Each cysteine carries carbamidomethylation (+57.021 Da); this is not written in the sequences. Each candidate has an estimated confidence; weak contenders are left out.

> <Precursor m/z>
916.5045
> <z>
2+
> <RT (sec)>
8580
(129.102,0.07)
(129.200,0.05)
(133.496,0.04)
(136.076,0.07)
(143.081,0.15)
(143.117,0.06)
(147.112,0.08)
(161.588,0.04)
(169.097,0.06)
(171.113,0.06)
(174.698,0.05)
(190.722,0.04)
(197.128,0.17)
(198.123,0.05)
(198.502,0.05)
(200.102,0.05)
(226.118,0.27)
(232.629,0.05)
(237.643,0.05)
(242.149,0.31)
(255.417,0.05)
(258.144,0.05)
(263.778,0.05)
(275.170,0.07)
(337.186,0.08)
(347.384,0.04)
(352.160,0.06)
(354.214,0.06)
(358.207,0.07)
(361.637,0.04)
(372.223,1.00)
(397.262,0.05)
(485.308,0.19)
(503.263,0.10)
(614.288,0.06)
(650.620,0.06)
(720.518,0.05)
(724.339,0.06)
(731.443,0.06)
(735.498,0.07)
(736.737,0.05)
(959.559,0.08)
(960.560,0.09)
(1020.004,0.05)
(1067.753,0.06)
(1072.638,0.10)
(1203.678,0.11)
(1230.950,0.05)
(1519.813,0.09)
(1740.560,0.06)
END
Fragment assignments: 372.22 y3; 242.15 b3; 226.12 int. PQ; 485.31 y4; 143.08 b2; 1203.68 y10; 1072.64 y9; 960.56 y8+i; 1519.81 y14; 147.11 y1; 959.56 y8; 275.17 y2; 129.10 y1-H2O; 143.12 int. AV-CO; 354.21 y3-H2O; 171.11 int. AV; 731.44 y6; 258.14 y2-NH3; 198.12 int. PQ-CO
Candidate sequences:
1. AAVAGGTTMILDFVIPQK, near certain
Molecular formula: C83H138N20O24S; Calculated mass: 1830.9914 Da; Bonds covered: 11 of 17; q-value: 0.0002; Taxon: Sparus aurata; Measured neutral mass: 1830.994 Da

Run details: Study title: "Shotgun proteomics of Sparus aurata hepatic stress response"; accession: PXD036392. The sample was sourced from Sparus aurata. Conditions of this sample: material: liver; trial: net handling; time: 45 days. Proteins were proteolysed with trypsin. Instrument | Q Exactive.